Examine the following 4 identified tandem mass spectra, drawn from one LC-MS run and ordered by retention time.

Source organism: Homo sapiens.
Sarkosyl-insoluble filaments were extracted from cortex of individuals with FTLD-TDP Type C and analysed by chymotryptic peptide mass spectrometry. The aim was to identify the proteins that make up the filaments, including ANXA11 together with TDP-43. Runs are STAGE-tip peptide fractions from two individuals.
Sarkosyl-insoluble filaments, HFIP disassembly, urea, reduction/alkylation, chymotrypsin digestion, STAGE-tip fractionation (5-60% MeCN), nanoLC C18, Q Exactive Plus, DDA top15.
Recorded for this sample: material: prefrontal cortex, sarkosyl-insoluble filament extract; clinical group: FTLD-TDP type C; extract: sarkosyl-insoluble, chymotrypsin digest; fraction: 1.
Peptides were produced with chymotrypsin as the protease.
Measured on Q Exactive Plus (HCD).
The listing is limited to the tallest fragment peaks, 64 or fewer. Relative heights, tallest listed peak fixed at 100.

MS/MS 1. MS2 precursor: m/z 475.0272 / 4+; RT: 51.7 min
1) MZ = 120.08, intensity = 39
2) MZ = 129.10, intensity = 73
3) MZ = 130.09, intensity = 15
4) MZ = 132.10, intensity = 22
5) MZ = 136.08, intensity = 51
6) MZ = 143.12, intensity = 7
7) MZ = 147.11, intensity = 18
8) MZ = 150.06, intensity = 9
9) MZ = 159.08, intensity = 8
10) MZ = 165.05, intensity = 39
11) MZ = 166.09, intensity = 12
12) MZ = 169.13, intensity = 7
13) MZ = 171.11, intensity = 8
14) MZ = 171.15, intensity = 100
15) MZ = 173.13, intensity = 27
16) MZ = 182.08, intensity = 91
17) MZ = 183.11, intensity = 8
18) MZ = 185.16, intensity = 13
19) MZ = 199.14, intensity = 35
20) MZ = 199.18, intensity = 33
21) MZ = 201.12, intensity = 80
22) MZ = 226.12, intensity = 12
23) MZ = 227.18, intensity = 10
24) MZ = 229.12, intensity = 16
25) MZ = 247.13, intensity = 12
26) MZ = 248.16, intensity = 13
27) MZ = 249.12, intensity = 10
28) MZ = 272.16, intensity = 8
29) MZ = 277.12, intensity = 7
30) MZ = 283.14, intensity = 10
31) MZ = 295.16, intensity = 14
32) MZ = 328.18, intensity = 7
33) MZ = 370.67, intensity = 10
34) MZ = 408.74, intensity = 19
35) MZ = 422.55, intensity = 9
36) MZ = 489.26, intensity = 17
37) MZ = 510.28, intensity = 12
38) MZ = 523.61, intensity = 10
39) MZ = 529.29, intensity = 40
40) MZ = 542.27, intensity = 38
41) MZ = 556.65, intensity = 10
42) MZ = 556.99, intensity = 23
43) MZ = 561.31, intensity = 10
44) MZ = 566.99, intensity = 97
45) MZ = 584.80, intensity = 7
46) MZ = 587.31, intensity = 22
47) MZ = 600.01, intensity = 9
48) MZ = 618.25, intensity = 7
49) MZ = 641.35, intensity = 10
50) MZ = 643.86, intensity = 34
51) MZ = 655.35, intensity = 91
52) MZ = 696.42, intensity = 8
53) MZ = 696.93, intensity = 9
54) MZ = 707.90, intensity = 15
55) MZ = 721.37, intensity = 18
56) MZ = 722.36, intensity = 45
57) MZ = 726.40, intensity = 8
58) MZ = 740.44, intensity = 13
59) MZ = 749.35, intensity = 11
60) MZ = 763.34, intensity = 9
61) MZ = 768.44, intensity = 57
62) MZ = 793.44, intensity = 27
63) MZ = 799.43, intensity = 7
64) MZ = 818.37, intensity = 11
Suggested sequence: VVLGNKIDLENRQVATK
Conf.: 0.99
What each peak is:
1) MZ = 120.08, intensity = 39, id = unknown
2) MZ = 129.10, intensity = 73, id = y1-H2O
3) MZ = 130.09, intensity = 15, id = y1-NH3
4) MZ = 132.10, intensity = 22, id = unknown
5) MZ = 136.08, intensity = 51, id = unknown
6) MZ = 143.12, intensity = 7, id = unknown
7) MZ = 147.11, intensity = 18, id = y1
8) MZ = 150.06, intensity = 9, id = unknown
9) MZ = 159.08, intensity = 8, id = unknown
10) MZ = 165.05, intensity = 39, id = unknown
11) MZ = 166.09, intensity = 12, id = unknown
12) MZ = 169.13, intensity = 7, id = unknown
13) MZ = 171.11, intensity = 8, id = unknown
14) MZ = 171.15, intensity = 100, id = a2
15) MZ = 173.13, intensity = 27, id = unknown
16) MZ = 182.08, intensity = 91, id = unknown
17) MZ = 183.11, intensity = 8, id = unknown
18) MZ = 185.16, intensity = 13, id = unknown
19) MZ = 199.14, intensity = 35, id = b2
20) MZ = 199.18, intensity = 33, id = unknown
21) MZ = 201.12, intensity = 80, id = y4-NH3(2+)
22) MZ = 226.12, intensity = 12, id = unknown
23) MZ = 227.18, intensity = 10, id = unknown
24) MZ = 229.12, intensity = 16, id = unknown
25) MZ = 247.13, intensity = 12, id = unknown
26) MZ = 248.16, intensity = 13, id = y2
27) MZ = 249.12, intensity = 10, id = unknown
28) MZ = 272.16, intensity = 8, id = internal VAT
29) MZ = 277.12, intensity = 7, id = unknown
30) MZ = 283.14, intensity = 10, id = unknown
31) MZ = 295.16, intensity = 14, id = unknown
32) MZ = 328.18, intensity = 7, id = unknown
33) MZ = 370.67, intensity = 10, id = unknown
34) MZ = 408.74, intensity = 19, id = y7(2+)
35) MZ = 422.55, intensity = 9, id = unknown
36) MZ = 489.26, intensity = 17, id = unknown
37) MZ = 510.28, intensity = 12, id = y13(3+)
38) MZ = 523.61, intensity = 10, id = unknown
39) MZ = 529.29, intensity = 40, id = y14(3+)
40) MZ = 542.27, intensity = 38, id = unknown
41) MZ = 556.65, intensity = 10, id = unknown
42) MZ = 556.99, intensity = 23, id = unknown
43) MZ = 561.31, intensity = 10, id = unknown
44) MZ = 566.99, intensity = 97, id = y15(3+)
45) MZ = 584.80, intensity = 7, id = unknown
46) MZ = 587.31, intensity = 22, id = y10(2+)
47) MZ = 600.01, intensity = 9, id = y16(3+)
48) MZ = 618.25, intensity = 7, id = unknown
49) MZ = 641.35, intensity = 10, id = unknown
50) MZ = 643.86, intensity = 34, id = y11(2+)
51) MZ = 655.35, intensity = 91, id = unknown
52) MZ = 696.42, intensity = 8, id = unknown
53) MZ = 696.93, intensity = 9, id = unknown
54) MZ = 707.90, intensity = 15, id = y12(2+)
55) MZ = 721.37, intensity = 18, id = unknown
56) MZ = 722.36, intensity = 45, id = unknown
57) MZ = 726.40, intensity = 8, id = unknown
58) MZ = 740.44, intensity = 13, id = unknown
59) MZ = 749.35, intensity = 11, id = unknown
60) MZ = 763.34, intensity = 9, id = unknown
61) MZ = 768.44, intensity = 57, id = unknown
62) MZ = 793.44, intensity = 27, id = y14(2+)
63) MZ = 799.43, intensity = 7, id = unknown
64) MZ = 818.37, intensity = 11, id = unknown

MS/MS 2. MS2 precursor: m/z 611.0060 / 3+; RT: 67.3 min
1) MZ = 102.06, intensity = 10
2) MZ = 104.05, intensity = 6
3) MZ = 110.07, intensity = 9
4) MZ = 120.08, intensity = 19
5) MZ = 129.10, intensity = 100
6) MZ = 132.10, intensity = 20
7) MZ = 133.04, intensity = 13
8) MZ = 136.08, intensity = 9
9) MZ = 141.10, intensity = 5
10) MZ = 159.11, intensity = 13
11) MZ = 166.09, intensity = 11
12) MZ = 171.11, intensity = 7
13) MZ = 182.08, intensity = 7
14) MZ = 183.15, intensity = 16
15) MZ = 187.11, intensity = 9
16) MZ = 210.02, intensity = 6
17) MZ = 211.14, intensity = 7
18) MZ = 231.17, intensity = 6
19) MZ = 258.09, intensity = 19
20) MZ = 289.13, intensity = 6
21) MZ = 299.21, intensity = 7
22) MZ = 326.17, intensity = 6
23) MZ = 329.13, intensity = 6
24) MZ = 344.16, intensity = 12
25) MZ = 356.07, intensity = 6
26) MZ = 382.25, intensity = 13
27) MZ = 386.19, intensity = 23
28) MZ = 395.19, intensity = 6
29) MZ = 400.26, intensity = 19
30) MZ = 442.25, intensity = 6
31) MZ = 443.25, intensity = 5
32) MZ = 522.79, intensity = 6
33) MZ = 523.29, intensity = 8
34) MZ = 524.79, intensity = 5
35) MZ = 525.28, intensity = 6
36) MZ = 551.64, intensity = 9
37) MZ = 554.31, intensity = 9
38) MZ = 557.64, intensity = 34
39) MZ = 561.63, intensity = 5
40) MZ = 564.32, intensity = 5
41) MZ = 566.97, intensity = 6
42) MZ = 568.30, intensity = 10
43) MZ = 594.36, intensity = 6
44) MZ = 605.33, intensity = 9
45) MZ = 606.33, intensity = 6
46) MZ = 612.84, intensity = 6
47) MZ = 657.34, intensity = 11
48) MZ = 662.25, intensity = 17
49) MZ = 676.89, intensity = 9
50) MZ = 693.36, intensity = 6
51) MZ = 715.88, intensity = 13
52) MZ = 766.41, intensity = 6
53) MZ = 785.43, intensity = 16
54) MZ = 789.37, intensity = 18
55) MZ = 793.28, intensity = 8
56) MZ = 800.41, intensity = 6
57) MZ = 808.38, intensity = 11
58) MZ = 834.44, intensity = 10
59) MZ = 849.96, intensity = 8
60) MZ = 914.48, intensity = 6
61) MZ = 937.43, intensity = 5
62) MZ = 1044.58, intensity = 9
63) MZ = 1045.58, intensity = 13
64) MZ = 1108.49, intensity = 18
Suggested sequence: KGITPC(cam)KPIDIKC(cam)SVL selected as M+2
Conf.: 0.99
What each peak is:
1) MZ = 102.06, intensity = 10, id = unknown
2) MZ = 104.05, intensity = 6, id = unknown
3) MZ = 110.07, intensity = 9, id = unknown
4) MZ = 120.08, intensity = 19, id = unknown
5) MZ = 129.10, intensity = 100, id = unknown
6) MZ = 132.10, intensity = 20, id = y1
7) MZ = 133.04, intensity = 13, id = imm(C(cam))
8) MZ = 136.08, intensity = 9, id = unknown
9) MZ = 141.10, intensity = 5, id = b3-H2O(2+)
10) MZ = 159.11, intensity = 13, id = unknown
11) MZ = 166.09, intensity = 11, id = unknown
12) MZ = 171.11, intensity = 7, id = unknown
13) MZ = 182.08, intensity = 7, id = unknown
14) MZ = 183.15, intensity = 16, id = unknown
15) MZ = 187.11, intensity = 9, id = unknown
16) MZ = 210.02, intensity = 6, id = unknown
17) MZ = 211.14, intensity = 7, id = unknown
18) MZ = 231.17, intensity = 6, id = y2
19) MZ = 258.09, intensity = 19, id = unknown
20) MZ = 289.13, intensity = 6, id = unknown
21) MZ = 299.21, intensity = 7, id = b3
22) MZ = 326.17, intensity = 6, id = unknown
23) MZ = 329.13, intensity = 6, id = unknown
24) MZ = 344.16, intensity = 12, id = unknown
25) MZ = 356.07, intensity = 6, id = unknown
26) MZ = 382.25, intensity = 13, id = b4-H2O
27) MZ = 386.19, intensity = 23, id = unknown
28) MZ = 395.19, intensity = 6, id = unknown
29) MZ = 400.26, intensity = 19, id = b4
30) MZ = 442.25, intensity = 6, id = unknown
31) MZ = 443.25, intensity = 5, id = unknown
32) MZ = 522.79, intensity = 6, id = y9(2+)
33) MZ = 523.29, intensity = 8, id = y9(2+) M+1
34) MZ = 524.79, intensity = 5, id = unknown
35) MZ = 525.28, intensity = 6, id = unknown
36) MZ = 551.64, intensity = 9, id = unknown
37) MZ = 554.31, intensity = 9, id = unknown
38) MZ = 557.64, intensity = 34, id = unknown
39) MZ = 561.63, intensity = 5, id = unknown
40) MZ = 564.32, intensity = 5, id = unknown
41) MZ = 566.97, intensity = 6, id = unknown
42) MZ = 568.30, intensity = 10, id = unknown
43) MZ = 594.36, intensity = 6, id = unknown
44) MZ = 605.33, intensity = 9, id = unknown
45) MZ = 606.33, intensity = 6, id = y5
46) MZ = 612.84, intensity = 6, id = unknown
47) MZ = 657.34, intensity = 11, id = b6
48) MZ = 662.25, intensity = 17, id = unknown
49) MZ = 676.89, intensity = 9, id = unknown
50) MZ = 693.36, intensity = 6, id = unknown
51) MZ = 715.88, intensity = 13, id = unknown
52) MZ = 766.41, intensity = 6, id = unknown
53) MZ = 785.43, intensity = 16, id = b7
54) MZ = 789.37, intensity = 18, id = unknown
55) MZ = 793.28, intensity = 8, id = unknown
56) MZ = 800.41, intensity = 6, id = unknown
57) MZ = 808.38, intensity = 11, id = unknown
58) MZ = 834.44, intensity = 10, id = y7
59) MZ = 849.96, intensity = 8, id = unknown
60) MZ = 914.48, intensity = 6, id = unknown
61) MZ = 937.43, intensity = 5, id = unknown
62) MZ = 1044.58, intensity = 9, id = y9
63) MZ = 1045.58, intensity = 13, id = y9 M+1
64) MZ = 1108.49, intensity = 18, id = unknown

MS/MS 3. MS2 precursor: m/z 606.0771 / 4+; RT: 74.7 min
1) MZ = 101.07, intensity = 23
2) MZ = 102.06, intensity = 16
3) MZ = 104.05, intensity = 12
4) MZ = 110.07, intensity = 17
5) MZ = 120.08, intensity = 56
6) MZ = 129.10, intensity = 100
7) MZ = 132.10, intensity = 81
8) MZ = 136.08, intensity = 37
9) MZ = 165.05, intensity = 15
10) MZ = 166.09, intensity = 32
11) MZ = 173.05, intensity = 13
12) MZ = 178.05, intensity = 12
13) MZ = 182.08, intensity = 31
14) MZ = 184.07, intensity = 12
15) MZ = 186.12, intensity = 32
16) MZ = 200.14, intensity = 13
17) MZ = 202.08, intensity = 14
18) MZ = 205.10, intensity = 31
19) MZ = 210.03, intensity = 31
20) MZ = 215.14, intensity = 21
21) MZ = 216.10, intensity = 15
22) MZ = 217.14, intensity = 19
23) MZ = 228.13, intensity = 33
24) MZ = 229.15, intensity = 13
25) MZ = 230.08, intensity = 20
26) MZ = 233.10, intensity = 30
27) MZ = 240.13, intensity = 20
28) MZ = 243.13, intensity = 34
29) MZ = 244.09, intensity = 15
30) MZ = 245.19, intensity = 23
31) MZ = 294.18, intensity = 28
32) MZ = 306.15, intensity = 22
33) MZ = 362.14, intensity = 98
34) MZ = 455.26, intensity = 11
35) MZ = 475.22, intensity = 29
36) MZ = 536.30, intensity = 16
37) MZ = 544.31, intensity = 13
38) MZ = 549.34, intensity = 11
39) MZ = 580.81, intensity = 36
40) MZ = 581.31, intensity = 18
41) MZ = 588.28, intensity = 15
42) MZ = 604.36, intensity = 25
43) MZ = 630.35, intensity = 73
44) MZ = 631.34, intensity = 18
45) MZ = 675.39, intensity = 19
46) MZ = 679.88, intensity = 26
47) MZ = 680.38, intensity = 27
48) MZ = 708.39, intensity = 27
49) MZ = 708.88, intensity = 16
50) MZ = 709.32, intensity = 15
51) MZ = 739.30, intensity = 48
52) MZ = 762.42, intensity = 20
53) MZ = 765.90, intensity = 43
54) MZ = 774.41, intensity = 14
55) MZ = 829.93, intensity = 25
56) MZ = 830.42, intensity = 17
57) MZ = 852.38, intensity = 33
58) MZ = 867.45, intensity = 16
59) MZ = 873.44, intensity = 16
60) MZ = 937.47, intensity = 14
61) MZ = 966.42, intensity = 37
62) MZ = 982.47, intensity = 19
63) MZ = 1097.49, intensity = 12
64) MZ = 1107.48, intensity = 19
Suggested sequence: NTQDHLPRVVVVGDQSAGKTSVL selected as M+1
Conf.: 0.99
What each peak is:
1) MZ = 101.07, intensity = 23, id = imm(Q)
2) MZ = 102.06, intensity = 16, id = unknown
3) MZ = 104.05, intensity = 12, id = unknown
4) MZ = 110.07, intensity = 17, id = imm(H)
5) MZ = 120.08, intensity = 56, id = unknown
6) MZ = 129.10, intensity = 100, id = unknown
7) MZ = 132.10, intensity = 81, id = y1
8) MZ = 136.08, intensity = 37, id = unknown
9) MZ = 165.05, intensity = 15, id = unknown
10) MZ = 166.09, intensity = 32, id = unknown
11) MZ = 173.05, intensity = 13, id = unknown
12) MZ = 178.05, intensity = 12, id = unknown
13) MZ = 182.08, intensity = 31, id = unknown
14) MZ = 184.07, intensity = 12, id = unknown
15) MZ = 186.12, intensity = 32, id = unknown
16) MZ = 200.14, intensity = 13, id = unknown
17) MZ = 202.08, intensity = 14, id = unknown
18) MZ = 205.10, intensity = 31, id = unknown
19) MZ = 210.03, intensity = 31, id = unknown
20) MZ = 215.14, intensity = 21, id = unknown
21) MZ = 216.10, intensity = 15, id = b2
22) MZ = 217.14, intensity = 19, id = unknown
23) MZ = 228.13, intensity = 33, id = unknown
24) MZ = 229.15, intensity = 13, id = unknown
25) MZ = 230.08, intensity = 20, id = unknown
26) MZ = 233.10, intensity = 30, id = unknown
27) MZ = 240.13, intensity = 20, id = unknown
28) MZ = 243.13, intensity = 34, id = unknown
29) MZ = 244.09, intensity = 15, id = unknown
30) MZ = 245.19, intensity = 23, id = unknown
31) MZ = 294.18, intensity = 28, id = unknown
32) MZ = 306.15, intensity = 22, id = unknown
33) MZ = 362.14, intensity = 98, id = unknown
34) MZ = 455.26, intensity = 11, id = unknown
35) MZ = 475.22, intensity = 29, id = unknown
36) MZ = 536.30, intensity = 16, id = unknown
37) MZ = 544.31, intensity = 13, id = unknown
38) MZ = 549.34, intensity = 11, id = unknown
39) MZ = 580.81, intensity = 36, id = b10(2+)
40) MZ = 581.31, intensity = 18, id = y12(2+)
41) MZ = 588.28, intensity = 15, id = unknown
42) MZ = 604.36, intensity = 25, id = y6
43) MZ = 630.35, intensity = 73, id = b11(2+)
44) MZ = 631.34, intensity = 18, id = unknown
45) MZ = 675.39, intensity = 19, id = y7
46) MZ = 679.88, intensity = 26, id = b12(2+)
47) MZ = 680.38, intensity = 27, id = y14(2+)
48) MZ = 708.39, intensity = 27, id = b13(2+)
49) MZ = 708.88, intensity = 16, id = unknown
50) MZ = 709.32, intensity = 15, id = b6
51) MZ = 739.30, intensity = 48, id = unknown
52) MZ = 762.42, intensity = 20, id = y8
53) MZ = 765.90, intensity = 43, id = b14(2+)
54) MZ = 774.41, intensity = 14, id = unknown
55) MZ = 829.93, intensity = 25, id = b15(2+)
56) MZ = 830.42, intensity = 17, id = unknown
57) MZ = 852.38, intensity = 33, id = unknown
58) MZ = 867.45, intensity = 16, id = unknown
59) MZ = 873.44, intensity = 16, id = b16(2+)
60) MZ = 937.47, intensity = 14, id = b18(2+)
61) MZ = 966.42, intensity = 37, id = unknown
62) MZ = 982.47, intensity = 19, id = unknown
63) MZ = 1097.49, intensity = 12, id = unknown
64) MZ = 1107.48, intensity = 19, id = unknown

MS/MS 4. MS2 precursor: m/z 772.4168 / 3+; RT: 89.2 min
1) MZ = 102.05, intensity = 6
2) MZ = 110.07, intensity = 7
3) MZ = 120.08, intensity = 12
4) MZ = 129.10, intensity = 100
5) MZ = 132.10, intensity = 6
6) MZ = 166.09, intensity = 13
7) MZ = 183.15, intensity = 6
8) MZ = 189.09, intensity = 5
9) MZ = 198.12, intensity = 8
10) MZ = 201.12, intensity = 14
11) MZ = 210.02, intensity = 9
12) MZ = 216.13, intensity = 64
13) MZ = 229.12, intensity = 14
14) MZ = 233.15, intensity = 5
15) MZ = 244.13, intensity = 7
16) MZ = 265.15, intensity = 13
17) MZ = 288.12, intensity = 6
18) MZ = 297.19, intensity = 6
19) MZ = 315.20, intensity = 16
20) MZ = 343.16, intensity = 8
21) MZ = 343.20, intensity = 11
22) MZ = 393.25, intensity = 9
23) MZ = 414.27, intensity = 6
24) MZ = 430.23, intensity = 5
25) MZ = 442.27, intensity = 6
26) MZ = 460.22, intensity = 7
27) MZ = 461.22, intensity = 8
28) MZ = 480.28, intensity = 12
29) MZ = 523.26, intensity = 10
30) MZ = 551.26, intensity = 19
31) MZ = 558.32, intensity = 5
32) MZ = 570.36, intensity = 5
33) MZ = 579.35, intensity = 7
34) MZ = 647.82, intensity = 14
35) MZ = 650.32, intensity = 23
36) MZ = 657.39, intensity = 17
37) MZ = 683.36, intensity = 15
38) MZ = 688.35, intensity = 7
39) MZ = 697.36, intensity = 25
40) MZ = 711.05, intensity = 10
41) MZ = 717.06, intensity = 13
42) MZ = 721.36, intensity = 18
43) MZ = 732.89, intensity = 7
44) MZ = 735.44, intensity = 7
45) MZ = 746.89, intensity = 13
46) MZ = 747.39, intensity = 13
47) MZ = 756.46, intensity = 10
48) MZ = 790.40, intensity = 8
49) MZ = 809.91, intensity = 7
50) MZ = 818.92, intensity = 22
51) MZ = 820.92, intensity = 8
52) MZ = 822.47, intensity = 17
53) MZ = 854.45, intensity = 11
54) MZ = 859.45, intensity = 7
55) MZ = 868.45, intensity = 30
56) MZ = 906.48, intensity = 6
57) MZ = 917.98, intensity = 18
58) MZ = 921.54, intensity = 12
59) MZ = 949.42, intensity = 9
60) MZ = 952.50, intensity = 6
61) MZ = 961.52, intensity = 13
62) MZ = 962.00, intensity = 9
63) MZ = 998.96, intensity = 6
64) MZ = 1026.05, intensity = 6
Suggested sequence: VENAHVAGKTTGEVVSGVVSKVF selected as M+1
Conf.: 0.99
What each peak is:
1) MZ = 102.05, intensity = 6, id = imm(E)
2) MZ = 110.07, intensity = 7, id = imm(H)
3) MZ = 120.08, intensity = 12, id = imm(F)
4) MZ = 129.10, intensity = 100, id = unknown
5) MZ = 132.10, intensity = 6, id = unknown
6) MZ = 166.09, intensity = 13, id = y1
7) MZ = 183.15, intensity = 6, id = unknown
8) MZ = 189.09, intensity = 5, id = unknown
9) MZ = 198.12, intensity = 8, id = internal SK-H2O
10) MZ = 201.12, intensity = 14, id = a2
11) MZ = 210.02, intensity = 9, id = unknown
12) MZ = 216.13, intensity = 64, id = internal SK
13) MZ = 229.12, intensity = 14, id = b2
14) MZ = 233.15, intensity = 5, id = unknown
15) MZ = 244.13, intensity = 7, id = internal VSG
16) MZ = 265.15, intensity = 13, id = y2
17) MZ = 288.12, intensity = 6, id = internal TGE
18) MZ = 297.19, intensity = 6, id = internal VSK-H2O
19) MZ = 315.20, intensity = 16, id = internal VSK
20) MZ = 343.16, intensity = 8, id = b3
21) MZ = 343.20, intensity = 11, id = internal VVSG
22) MZ = 393.25, intensity = 9, id = y3
23) MZ = 414.27, intensity = 6, id = unknown
24) MZ = 430.23, intensity = 5, id = unknown
25) MZ = 442.27, intensity = 6, id = unknown
26) MZ = 460.22, intensity = 7, id = unknown
27) MZ = 461.22, intensity = 8, id = unknown
28) MZ = 480.28, intensity = 12, id = y4
29) MZ = 523.26, intensity = 10, id = a5
30) MZ = 551.26, intensity = 19, id = b5
31) MZ = 558.32, intensity = 5, id = unknown
32) MZ = 570.36, intensity = 5, id = unknown
33) MZ = 579.35, intensity = 7, id = y5
34) MZ = 647.82, intensity = 14, id = b13(2+)
35) MZ = 650.32, intensity = 23, id = b6
36) MZ = 657.39, intensity = 17, id = unknown
37) MZ = 683.36, intensity = 15, id = unknown
38) MZ = 688.35, intensity = 7, id = b14-H2O(2+)
39) MZ = 697.36, intensity = 25, id = b14(2+)
40) MZ = 711.05, intensity = 10, id = unknown
41) MZ = 717.06, intensity = 13, id = unknown
42) MZ = 721.36, intensity = 18, id = b7
43) MZ = 732.89, intensity = 7, id = unknown
44) MZ = 735.44, intensity = 7, id = y7
45) MZ = 746.89, intensity = 13, id = b15(2+)
46) MZ = 747.39, intensity = 13, id = b15(2+) M+1
47) MZ = 756.46, intensity = 10, id = unknown
48) MZ = 790.40, intensity = 8, id = b16(2+)
49) MZ = 809.91, intensity = 7, id = b17-H2O(2+)
50) MZ = 818.92, intensity = 22, id = b17(2+)
51) MZ = 820.92, intensity = 8, id = unknown
52) MZ = 822.47, intensity = 17, id = y8
53) MZ = 854.45, intensity = 11, id = unknown
54) MZ = 859.45, intensity = 7, id = b18-H2O(2+)
55) MZ = 868.45, intensity = 30, id = b18(2+)
56) MZ = 906.48, intensity = 6, id = b9
57) MZ = 917.98, intensity = 18, id = b19(2+)
58) MZ = 921.54, intensity = 12, id = y9
59) MZ = 949.42, intensity = 9, id = unknown
60) MZ = 952.50, intensity = 6, id = b20-H2O(2+)
61) MZ = 961.52, intensity = 13, id = unknown
62) MZ = 962.00, intensity = 9, id = unknown
63) MZ = 998.96, intensity = 6, id = unknown
64) MZ = 1026.05, intensity = 6, id = unknown